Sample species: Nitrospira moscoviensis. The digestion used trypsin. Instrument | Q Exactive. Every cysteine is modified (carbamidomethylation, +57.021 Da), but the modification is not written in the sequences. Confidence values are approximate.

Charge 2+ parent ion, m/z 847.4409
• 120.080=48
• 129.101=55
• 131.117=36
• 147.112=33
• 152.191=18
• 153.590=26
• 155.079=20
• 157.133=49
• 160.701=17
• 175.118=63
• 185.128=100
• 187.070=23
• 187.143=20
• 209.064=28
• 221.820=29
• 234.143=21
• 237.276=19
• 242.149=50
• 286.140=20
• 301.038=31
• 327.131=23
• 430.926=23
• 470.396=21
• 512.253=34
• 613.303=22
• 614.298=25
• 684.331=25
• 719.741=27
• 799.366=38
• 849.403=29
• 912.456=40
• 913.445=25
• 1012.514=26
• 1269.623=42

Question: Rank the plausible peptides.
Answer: IALQAGEVIDATFMSK
Assignment confidence: 99%
Competing matches: none close

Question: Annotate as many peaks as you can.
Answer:
m/z 120.080: imm. F
m/z 129.101: y1-18
m/z 147.112: y1
m/z 157.133: a2
m/z 185.128: b2
m/z 234.143: y2
m/z 286.140: int(GEV)
m/z 512.253: y4
m/z 613.303: y5
m/z 684.331: y6
m/z 799.366: y7
m/z 912.456: y8

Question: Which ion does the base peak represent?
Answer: That peak, m/z 185.128, is b2: the first 2 residues (IA), charge 1+.

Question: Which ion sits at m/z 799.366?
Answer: The peak at m/z 799.366 comes from y7, that is, the last 7 residues (DATFMSK), charge 1+.

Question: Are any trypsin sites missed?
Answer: Zero.